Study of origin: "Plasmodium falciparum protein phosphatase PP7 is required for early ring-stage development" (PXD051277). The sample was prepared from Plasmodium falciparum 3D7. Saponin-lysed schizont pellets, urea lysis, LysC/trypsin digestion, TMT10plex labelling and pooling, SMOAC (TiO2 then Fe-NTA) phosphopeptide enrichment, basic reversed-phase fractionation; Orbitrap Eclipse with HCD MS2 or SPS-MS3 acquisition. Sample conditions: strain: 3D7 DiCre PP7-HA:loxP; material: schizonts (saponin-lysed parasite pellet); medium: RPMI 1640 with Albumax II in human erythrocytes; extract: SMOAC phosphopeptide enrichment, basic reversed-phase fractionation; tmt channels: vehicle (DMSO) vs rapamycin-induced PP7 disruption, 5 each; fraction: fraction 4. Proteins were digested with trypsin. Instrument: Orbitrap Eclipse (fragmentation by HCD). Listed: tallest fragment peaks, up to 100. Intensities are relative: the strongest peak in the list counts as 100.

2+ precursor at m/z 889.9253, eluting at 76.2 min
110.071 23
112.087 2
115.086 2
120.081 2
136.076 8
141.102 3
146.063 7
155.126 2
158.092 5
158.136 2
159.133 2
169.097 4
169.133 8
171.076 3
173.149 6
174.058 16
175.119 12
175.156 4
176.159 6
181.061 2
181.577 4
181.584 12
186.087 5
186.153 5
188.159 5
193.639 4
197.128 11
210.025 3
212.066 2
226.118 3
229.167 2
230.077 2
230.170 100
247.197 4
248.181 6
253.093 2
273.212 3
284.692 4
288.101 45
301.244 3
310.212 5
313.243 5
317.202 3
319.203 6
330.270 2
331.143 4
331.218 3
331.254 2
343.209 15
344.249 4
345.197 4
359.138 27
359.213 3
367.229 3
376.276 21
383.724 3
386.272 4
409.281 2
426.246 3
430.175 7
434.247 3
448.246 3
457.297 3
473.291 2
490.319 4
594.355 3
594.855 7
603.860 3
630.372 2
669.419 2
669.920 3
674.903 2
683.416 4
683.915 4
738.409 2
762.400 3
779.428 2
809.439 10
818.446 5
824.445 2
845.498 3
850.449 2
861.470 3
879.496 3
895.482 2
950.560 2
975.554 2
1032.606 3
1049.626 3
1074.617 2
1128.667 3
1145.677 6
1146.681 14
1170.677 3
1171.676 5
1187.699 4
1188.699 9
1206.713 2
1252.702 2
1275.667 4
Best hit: [+42.0106]-MNAAPVIVGGM[+15.9949]RT[+79.9663]PAR
Probability: 0.99
Alternative assignments: none
Modifications: acetylation on the N-terminus, oxidation on M11 and phosphorylation on T13
Backbone bonds with an ion: 6 of 15
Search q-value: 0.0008
Neutral mass: 1777.836 Da
Ions assigned:
y1 175.119
y3 343.209
b1 174.058
b2 288.101
b3 359.138
b4 430.175
y1-NH3 158.092
y4-H3PO4 426.246
a1 146.063
a3 331.143
internal-PVI 310.212
internal-PVIV 409.281
immonium R-NH3 112.087